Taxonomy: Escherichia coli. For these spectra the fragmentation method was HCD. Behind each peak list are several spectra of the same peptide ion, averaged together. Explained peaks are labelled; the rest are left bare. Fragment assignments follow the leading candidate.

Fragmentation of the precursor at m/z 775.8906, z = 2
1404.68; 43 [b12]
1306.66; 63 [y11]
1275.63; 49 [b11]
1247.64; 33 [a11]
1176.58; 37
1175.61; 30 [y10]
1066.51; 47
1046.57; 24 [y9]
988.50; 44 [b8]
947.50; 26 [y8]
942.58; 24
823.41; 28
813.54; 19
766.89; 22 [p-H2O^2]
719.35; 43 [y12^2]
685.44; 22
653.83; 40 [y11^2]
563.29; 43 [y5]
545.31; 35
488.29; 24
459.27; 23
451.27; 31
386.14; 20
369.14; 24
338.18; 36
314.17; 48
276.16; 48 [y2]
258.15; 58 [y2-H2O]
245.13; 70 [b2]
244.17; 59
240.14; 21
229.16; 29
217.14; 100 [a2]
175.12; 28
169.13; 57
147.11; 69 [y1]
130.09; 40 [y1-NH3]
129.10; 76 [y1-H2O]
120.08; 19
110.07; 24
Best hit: IMMEVIRDMGVEK (99%)
Mods: none
Calculated monoisotopic mass: 1549.7666 Da
Share of listed intensity explained: 58%
Source protein: Deoxyribose-phosphate aldolase (deoC, P0A6L0)
Location: 184-196
Stretches of unproven order: I6-D8, M9-V11